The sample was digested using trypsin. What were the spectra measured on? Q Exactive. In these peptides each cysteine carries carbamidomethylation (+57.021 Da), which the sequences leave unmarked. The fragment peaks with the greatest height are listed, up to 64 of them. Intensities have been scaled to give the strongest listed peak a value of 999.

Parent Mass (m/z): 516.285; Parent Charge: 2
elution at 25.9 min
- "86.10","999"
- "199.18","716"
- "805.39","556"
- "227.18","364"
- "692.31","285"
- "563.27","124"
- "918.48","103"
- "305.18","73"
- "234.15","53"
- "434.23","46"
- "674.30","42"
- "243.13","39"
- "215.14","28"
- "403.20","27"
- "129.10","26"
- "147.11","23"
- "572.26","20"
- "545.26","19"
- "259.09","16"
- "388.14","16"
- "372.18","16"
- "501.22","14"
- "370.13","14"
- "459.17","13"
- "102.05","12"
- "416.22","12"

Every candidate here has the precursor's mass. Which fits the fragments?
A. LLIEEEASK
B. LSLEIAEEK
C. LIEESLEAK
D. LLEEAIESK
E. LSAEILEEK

Answer A: LLIEEEASK. Counting the matched b and y ions gives 10 for A, 3 for B, 5 for C, 6 for D and 3 for E.

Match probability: 0.99
Ion assignments: [(147.11, "y1"), (234.15, "y2"), (305.18, "y3"), (434.23, "y4"), (563.27, "y5"), (692.31, "y6"), (805.39, "y7"), (403.20, "y7++"), (918.48, "y8"), (227.18, "b2"), (129.10, "y1-H2O"), (416.22, "y4-H2O"), (545.26, "y5-H2O"), (674.30, "y6-H2O"), (199.18, "a2"), (215.14, "internal-IE-CO"), (243.13, "internal-IE"), (259.09, "internal-EE"), (370.13, "internal-EEE-H2O"), (372.18, "internal-IEE"), (388.14, "internal-EEE"), (459.17, "internal-EEEA"), (501.22, "internal-IEEE"), (86.10, "immonium L/I"), (102.05, "immonium E")]